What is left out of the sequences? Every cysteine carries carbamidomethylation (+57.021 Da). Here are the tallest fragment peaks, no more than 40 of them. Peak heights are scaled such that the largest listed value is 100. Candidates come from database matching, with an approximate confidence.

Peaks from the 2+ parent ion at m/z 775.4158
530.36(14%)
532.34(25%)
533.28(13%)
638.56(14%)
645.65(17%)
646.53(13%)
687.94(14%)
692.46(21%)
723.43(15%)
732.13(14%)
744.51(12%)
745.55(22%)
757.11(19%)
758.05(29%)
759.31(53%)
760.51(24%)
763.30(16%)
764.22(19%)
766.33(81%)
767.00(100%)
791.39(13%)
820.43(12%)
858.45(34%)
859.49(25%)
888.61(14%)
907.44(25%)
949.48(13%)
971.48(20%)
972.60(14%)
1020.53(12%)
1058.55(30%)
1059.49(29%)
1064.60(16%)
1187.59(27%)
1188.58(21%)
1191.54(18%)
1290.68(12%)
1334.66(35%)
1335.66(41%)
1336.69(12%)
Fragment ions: [(530.36, "y(4)"), (692.46, "b(6)"), (732.13, "y(12)(2+)"), (759.31, "y(6)"), (760.51, "y(6) M+1"), (766.33, "precursor-18(2+)"), (791.39, "b(7)"), (858.45, "y(7)"), (971.48, "y(8)"), (972.60, "y(8) M+1"), (1020.53, "b(9)"), (1058.55, "y(9)"), (1187.59, "y(10)"), (1188.58, "y(10) M+1"), (1334.66, "y(11)")]
Proposed peptide: SKFESLVNDLIER, 0.99
Formula: C68H112N18O23; Error: +1.5 ppm; Share of listed intensity explained: 43%

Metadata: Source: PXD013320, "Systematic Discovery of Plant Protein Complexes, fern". This one is from Ceratopteris richardii. Experimental condition: run type: fraction series; material: frond extract; extract: native extract, size exclusion chromatography. Protease used: trypsin. Spectra from Orbitrap Fusion. Fragments were measured at unit resolution, so match them within 0.5 m/z.